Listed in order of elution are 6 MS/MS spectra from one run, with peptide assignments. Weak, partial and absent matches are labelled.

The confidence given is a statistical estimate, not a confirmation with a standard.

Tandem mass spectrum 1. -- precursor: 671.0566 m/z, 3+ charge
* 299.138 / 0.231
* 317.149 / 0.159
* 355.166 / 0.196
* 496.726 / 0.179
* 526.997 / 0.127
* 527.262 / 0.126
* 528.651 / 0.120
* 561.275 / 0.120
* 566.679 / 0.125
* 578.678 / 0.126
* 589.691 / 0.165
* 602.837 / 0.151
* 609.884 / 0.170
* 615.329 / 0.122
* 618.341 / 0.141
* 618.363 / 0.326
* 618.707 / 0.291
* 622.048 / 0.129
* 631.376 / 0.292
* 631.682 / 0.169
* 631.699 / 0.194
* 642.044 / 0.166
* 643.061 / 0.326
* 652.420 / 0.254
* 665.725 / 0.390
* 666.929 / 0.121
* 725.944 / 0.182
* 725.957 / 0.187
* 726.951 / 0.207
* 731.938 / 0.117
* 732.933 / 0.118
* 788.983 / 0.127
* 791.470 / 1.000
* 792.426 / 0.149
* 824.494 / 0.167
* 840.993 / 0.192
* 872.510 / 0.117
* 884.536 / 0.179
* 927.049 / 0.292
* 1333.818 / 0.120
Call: SASAIMGNAKVKAHGKKVIT
How sure: probable
Ion assignments: 299.138 b4-H2O, 317.149 b4, 561.275 b6, 615.329 b13++, 642.044 y19+++, 725.944 y14++, 791.470 y15++, 927.049 y18++

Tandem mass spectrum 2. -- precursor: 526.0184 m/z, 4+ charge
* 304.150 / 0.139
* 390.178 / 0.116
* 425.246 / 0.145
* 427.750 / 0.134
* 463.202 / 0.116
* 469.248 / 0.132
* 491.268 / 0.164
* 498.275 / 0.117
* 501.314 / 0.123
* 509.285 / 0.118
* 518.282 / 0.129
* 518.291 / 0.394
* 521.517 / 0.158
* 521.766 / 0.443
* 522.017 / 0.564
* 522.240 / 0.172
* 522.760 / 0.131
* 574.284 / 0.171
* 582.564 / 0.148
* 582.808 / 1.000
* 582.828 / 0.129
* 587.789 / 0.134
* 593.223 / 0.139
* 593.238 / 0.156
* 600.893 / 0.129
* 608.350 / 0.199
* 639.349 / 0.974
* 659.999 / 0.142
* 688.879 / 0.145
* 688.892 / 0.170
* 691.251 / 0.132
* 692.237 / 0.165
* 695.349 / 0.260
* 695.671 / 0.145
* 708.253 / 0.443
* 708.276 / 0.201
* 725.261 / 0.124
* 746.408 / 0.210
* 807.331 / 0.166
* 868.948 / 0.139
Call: QTHNEDVLEYKRRNGLE
How sure: probable
Ion assignments: 427.750 y7-H2O++, 463.202 b4-H2O, 509.285 y8-H2O++, 518.291 y8++, 521.517 parent-H2O++++, 521.766 parent-NH3++++, 522.017 parent-NH3++++ isotope, 582.808 y9++, 593.238 b5-NH3, 639.349 y10++, 688.892 y11++, 708.253 b6-NH3, 746.408 y12++, 807.331 b7-NH3

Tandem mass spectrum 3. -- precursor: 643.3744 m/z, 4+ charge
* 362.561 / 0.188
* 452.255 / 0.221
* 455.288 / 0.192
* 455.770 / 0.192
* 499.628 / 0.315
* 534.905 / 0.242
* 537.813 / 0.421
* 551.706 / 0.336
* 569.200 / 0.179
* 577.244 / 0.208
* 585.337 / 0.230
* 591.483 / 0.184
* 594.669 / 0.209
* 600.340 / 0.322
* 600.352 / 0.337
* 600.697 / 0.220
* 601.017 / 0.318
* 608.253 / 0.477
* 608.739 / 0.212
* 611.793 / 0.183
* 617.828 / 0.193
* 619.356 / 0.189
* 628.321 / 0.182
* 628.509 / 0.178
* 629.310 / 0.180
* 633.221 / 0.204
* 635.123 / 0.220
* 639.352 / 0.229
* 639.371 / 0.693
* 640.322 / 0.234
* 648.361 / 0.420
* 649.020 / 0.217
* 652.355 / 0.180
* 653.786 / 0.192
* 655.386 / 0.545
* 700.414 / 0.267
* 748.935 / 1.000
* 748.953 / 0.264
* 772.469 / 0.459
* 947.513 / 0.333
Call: KLRAADQYKPKAKYHGNVTLLR
How sure: uncertain
Ion assignments: 499.628 y13+++, 537.813 b9++, 600.340 b15+++, 619.356 b16+++, 639.371 y16+++, 655.386 b6, 700.414 y12++, 748.935 y13++, 772.469 y7

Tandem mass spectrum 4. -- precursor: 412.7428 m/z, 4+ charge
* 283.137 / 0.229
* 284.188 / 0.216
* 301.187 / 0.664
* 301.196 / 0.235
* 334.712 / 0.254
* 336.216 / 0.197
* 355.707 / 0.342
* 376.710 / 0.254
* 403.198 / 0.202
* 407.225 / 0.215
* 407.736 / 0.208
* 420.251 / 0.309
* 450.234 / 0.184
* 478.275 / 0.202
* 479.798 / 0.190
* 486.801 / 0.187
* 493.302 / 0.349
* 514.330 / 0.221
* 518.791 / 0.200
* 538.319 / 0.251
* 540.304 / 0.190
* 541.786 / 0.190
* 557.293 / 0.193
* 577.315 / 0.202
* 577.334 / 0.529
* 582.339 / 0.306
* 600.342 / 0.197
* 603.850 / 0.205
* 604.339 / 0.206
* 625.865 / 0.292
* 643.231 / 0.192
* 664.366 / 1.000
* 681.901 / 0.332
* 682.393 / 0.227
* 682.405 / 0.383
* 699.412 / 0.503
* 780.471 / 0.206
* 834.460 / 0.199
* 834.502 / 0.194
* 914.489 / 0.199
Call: ATLNKTGKAVSYLGPK
How sure: probable
Ion assignments: 301.187 y3, 407.736 b8++, 577.334 y5, 664.366 y6, 681.901 y13++, 682.405 y13++ isotope, 834.460 y8

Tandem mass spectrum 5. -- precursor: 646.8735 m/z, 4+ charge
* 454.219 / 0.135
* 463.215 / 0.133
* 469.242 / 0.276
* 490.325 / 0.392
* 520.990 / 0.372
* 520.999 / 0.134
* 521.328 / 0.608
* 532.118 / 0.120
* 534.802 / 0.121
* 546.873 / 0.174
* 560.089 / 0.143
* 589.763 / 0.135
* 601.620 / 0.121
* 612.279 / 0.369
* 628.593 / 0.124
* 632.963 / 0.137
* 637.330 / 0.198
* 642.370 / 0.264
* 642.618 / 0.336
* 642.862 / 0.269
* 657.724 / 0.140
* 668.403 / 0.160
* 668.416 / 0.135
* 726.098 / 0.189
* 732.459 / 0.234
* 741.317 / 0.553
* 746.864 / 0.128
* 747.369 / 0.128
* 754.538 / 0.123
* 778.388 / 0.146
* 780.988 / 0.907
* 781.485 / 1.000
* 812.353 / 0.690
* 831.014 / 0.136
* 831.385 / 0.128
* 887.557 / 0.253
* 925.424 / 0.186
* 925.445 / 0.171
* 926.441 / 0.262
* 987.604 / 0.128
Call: HSSVSNEALVPKQDLPQIKRPLK
How sure: probable
Ion assignments: 454.219 b9-H2O++, 463.215 b9++, 469.242 internal PKQD, 490.325 y8++, 520.990 y13+++, 521.328 y13+++ isotope, 546.873 y9++, 612.279 b6, 642.370 parent-H2O++++, 642.618 parent-NH3++++, 668.403 y11++, 732.459 y12++, 741.317 b7, 746.864 b14++, 747.369 b14++ isotope, 754.538 y6, 780.988 y13++, 781.485 y13++ isotope, 812.353 b8, 925.445 b9

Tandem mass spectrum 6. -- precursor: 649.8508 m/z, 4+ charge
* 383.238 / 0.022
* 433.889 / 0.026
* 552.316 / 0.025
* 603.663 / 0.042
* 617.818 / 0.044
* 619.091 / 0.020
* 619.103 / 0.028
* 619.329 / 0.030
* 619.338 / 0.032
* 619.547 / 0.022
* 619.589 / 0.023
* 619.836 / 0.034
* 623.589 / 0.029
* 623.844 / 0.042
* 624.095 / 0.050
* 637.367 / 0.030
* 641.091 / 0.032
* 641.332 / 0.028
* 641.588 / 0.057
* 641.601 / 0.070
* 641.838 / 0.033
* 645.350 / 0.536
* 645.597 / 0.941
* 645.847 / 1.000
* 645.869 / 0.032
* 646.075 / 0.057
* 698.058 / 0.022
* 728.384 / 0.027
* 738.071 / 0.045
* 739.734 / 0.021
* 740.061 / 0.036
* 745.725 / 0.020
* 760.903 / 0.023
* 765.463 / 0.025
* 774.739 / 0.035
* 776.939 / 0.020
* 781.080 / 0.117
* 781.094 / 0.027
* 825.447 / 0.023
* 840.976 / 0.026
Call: QKEATTEQQLRELFEKQKFKS
How sure: probable
Ion assignments: 383.238 y6++, 603.663 y14+++, 637.367 y5, 641.332 b6-H2O, 645.350 parent-H2O++++, 645.597 parent-NH3++++, 645.847 parent-NH3++++ isotope, 765.463 y6, 776.939 y12++, 840.976 y13++

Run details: Sample species: Mus musculus. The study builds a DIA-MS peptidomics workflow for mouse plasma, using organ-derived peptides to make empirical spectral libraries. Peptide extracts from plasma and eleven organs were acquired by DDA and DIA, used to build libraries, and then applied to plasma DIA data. The sample: material: liver; extract: endogenous peptide extract. Protease: none. Acquisition instrument: timsTOF HT.